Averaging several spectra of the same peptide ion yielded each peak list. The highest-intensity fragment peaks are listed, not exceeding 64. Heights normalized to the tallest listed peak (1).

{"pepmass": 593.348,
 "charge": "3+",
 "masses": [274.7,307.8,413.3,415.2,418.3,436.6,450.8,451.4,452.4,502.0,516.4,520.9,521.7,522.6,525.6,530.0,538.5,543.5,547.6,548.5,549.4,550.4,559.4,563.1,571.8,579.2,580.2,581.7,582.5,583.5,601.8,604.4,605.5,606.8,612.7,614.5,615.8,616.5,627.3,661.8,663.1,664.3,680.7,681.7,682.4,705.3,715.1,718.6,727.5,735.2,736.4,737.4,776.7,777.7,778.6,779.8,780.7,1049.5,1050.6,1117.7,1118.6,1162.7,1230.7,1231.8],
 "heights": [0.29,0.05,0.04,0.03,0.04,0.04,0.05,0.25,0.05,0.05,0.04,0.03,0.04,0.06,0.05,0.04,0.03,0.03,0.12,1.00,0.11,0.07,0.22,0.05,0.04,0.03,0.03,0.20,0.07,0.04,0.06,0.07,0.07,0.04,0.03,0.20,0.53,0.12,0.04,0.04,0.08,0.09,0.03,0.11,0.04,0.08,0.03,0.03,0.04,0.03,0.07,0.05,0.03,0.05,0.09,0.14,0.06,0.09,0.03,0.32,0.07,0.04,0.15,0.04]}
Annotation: {"274.7": "y_2²⁺", "418.3": "b_1", "451.4": "y_1", "452.4": "y_1 isotope", "502.0": "b_6²⁺", "548.5": "y_2", "549.4": "y_2 isotope", "559.4": "b_7²⁺", "604.4": "b_2", "615.8": "b_8²⁺", "664.3": "b_9²⁺", "1117.7": "b_7", "1118.6": "b_7 isotope", "1230.7": "b_8", "1231.8": "b_8 isotope"}
Ranked matches:
#1 [iTRAQ8plex]-IWTPAEDLPK[iTRAQ8plex] | 0.99
Monoisotopic mass: 1777.0235 Da
Bond coverage: 6 of 9
Protein: Puromycin-sensitive aminopeptidase (MPA1, Q8H0S9)
Location: 217-226
Protein's organism: Arabidopsis thaliana

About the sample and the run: Organism of origin: Arabidopsis thaliana. Fragmentation by CID. The fragment scans are low resolution (about ±0.5 m/z).